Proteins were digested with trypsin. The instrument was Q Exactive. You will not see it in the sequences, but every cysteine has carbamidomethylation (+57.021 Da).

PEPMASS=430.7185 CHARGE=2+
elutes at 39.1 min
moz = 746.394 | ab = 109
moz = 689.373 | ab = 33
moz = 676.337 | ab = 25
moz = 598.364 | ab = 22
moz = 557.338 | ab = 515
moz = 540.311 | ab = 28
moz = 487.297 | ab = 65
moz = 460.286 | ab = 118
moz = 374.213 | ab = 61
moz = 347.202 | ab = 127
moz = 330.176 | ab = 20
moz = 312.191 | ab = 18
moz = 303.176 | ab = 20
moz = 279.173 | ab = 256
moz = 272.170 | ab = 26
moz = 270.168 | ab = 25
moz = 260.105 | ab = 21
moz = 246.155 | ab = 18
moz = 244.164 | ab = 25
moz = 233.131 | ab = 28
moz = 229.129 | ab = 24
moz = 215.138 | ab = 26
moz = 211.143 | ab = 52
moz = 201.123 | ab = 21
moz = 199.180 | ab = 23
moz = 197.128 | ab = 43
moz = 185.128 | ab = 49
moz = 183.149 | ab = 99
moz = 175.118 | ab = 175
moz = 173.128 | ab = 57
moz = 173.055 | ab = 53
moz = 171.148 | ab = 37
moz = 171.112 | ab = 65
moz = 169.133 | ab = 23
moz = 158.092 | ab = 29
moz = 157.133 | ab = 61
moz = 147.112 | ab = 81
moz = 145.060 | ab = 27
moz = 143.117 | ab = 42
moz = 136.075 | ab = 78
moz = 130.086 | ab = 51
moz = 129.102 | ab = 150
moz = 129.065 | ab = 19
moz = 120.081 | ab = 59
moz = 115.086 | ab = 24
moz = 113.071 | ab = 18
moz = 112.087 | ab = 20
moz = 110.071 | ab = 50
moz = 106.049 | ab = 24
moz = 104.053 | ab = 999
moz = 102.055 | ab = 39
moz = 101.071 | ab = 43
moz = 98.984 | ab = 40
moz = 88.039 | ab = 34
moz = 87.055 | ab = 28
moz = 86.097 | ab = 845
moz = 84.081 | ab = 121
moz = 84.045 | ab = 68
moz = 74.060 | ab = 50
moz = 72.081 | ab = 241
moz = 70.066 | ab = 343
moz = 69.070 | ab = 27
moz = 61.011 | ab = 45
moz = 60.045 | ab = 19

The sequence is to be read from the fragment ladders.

From precursor m/z 430.7185 and charge 2+, the neutral mass comes to 859.422 Da.

The y series goes from the C-terminus, and its starting value is water plus a proton (19.018):
y1 175.118: +156.100 = R
y2 246.155: +71.037 = A
y3 347.202: +101.047 = T
y4 460.286: +113.084 = L/I
y5 557.338: +97.052 = P
The last y ion falls 303.09 short of MH+, which corresponds to an unresolved gap

Putting the steps together: [gap 303.09]PLTAR. This is not a full sequence. L = Leu or Ile.

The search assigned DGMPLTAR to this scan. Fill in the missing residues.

- DGM: calculated 303.089, observed 303.09
The whole peptide comes to 859.422 Da, against 859.422 measured.

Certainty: 0.99
Peak identities: imm. P = 70.066, imm. T = 74.060, imm. L/I = 86.097, a1 = 88.039, imm. M = 104.053, imm. R-NH3 = 112.087, a2 = 145.060, y1-NH3 = 158.092, b2 = 173.055, y1 = 175.118, PL-CO internal = 183.149, LT-H2O internal = 197.128, PL internal = 211.143, LT internal = 215.138, y2-NH3 = 229.129, y2 = 246.155, y5-H2O^2 = 270.168, y5^2 = 279.173, PLT internal = 312.191, y3-NH3 = 330.176, y3 = 347.202, y4 = 460.286, y5-NH3 = 540.311, y5 = 557.338